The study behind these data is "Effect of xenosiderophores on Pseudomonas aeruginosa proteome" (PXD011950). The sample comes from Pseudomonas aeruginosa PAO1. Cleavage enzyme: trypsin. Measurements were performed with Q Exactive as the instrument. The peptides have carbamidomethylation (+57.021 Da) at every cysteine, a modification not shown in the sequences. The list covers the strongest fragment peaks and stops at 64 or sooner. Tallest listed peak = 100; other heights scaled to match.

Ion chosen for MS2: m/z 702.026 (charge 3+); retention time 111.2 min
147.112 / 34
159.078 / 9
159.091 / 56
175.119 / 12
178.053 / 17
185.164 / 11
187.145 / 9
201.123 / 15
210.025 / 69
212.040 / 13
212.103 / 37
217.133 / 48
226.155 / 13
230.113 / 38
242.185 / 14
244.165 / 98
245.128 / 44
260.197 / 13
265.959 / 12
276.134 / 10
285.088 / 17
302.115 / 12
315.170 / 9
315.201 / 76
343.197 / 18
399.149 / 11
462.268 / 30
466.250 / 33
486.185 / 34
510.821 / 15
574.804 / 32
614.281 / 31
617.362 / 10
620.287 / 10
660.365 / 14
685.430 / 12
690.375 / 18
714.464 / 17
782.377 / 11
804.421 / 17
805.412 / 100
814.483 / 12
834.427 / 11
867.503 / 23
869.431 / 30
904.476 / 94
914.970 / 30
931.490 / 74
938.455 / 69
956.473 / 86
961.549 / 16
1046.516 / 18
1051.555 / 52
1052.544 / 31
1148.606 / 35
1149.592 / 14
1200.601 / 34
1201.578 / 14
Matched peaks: 147.112 y1 +K; 244.165 y2 +P; 315.201 y3 +A; 462.268 y4 +F; 690.375 y6 +EV; 805.412 y7 +N(+0.98); 904.476 y8 +V; 1051.555 y9 +F; 1148.606 y10 +P; 574.804 y10^2; 159.078 b2 +AS; 230.113 b3 +A; 343.197 b4 +L; 869.431 b9; 956.473 b10 +S; 1200.601 b12 +PF; 226.155 y2-H2O; 212.103 b3-H2O; 938.455 b10-H2O; 217.133 internal-PF-CO; 242.185 internal-LK; 245.128 internal-PF; 399.149 internal-PADD; 486.185 internal-PADDS
Match: ASALKPADDSPFVN(+0.98)EVFAPK
Confidence in the match: very high, 98%
Mods: deamidation on N14; Formula: C96H146N22O31; Bond coverage: 13 of 19; From protein: L-ornithine N(5)-monooxygenase (pvdA, Q51548); Position in protein: 241-260; Protein's organism: Pseudomonas aeruginosa; Precursor neutral mass: 2103.056 Da